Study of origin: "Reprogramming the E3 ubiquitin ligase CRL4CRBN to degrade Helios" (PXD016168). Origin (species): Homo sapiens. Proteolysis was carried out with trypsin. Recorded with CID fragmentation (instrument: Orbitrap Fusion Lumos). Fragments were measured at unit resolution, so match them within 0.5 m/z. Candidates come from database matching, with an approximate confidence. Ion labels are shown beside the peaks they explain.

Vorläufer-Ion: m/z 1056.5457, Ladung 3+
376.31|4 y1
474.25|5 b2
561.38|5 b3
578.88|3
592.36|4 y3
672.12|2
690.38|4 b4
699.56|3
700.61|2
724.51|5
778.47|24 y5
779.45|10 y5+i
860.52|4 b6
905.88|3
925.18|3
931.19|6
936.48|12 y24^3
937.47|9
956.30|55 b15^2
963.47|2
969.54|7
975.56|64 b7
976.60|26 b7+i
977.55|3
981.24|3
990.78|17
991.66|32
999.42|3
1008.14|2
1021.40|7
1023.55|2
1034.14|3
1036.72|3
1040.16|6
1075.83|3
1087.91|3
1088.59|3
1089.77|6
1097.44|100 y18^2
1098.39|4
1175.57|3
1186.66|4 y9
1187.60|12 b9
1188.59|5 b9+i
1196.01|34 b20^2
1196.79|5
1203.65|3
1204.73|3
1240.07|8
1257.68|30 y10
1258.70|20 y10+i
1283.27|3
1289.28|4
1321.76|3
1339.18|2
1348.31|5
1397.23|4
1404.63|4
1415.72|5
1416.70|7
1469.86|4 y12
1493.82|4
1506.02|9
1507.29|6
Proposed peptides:
- [+229.1629]-MISEGLDPDLLERPDAPVPDGESEK[+229.1629] (prob. 0.99)
Mods: a TMT 6/10/11-plex tag on the N-terminus and a TMT 6/10/11-plex tag on K25 | Theoretical neutral mass: 3166.6110 Da | Share of listed intensity explained: 66% | Bonds covered: 13 of 24 | Protein match: WASH complex subunit 3 (WASHC3, Q9Y3C0) | Observed mass: 3166.615 Da